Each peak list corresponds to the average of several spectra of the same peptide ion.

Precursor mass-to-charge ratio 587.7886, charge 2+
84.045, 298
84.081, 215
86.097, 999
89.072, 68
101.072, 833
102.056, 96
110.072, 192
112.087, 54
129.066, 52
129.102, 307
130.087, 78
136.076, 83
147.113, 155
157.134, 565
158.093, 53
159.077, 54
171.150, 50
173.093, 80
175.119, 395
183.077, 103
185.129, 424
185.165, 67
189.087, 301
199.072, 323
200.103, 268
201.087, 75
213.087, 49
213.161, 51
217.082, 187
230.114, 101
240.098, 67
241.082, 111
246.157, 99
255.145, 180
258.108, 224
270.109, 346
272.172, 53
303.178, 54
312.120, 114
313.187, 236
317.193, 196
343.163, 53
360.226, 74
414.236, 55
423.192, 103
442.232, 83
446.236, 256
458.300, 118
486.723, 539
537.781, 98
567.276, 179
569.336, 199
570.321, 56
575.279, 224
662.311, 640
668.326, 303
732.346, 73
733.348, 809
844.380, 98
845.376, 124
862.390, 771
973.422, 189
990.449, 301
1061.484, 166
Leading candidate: LAQEASQ[Deamidated]EAAR
Confidence: 99%
Modifications: deamidation on Q7 | Chemical formula: C47H79N15O20 | Intensity explained: 74%
Explained peaks:
y1	175.119
y2	246.157
y3	317.193
y4	446.236
y5	575.279
y6	662.311
y7	733.348
y8	862.390
y9	990.449
y10	1061.484
b2	185.129
b3	313.187
b4	442.232
y1-NH3	158.093
y8-H2O	844.380
y9-NH3	973.422
y9-H2O 2+	486.723
a2	157.134
a4	414.236
internal-AS	159.077
internal-EA-CO	173.093
internal-EA-H2O	183.077
internal-SQ[Deamidated]-CO	189.087
internal-SQ[Deamidated]-H2O	199.072
internal-AQ	200.103
internal-EA	201.087
internal-SQ[Deamidated]	217.082
internal-QE-CO	230.114
internal-QE-H2O	240.098
internal-QE	258.108
E-H2O immonium	84.045
L/I immonium	86.097
Q immonium	101.072
E immonium	102.056
R-NH3 immonium	112.087

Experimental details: The biological material was derived from Escherichia coli. The spectra were recorded with HCD fragmentation.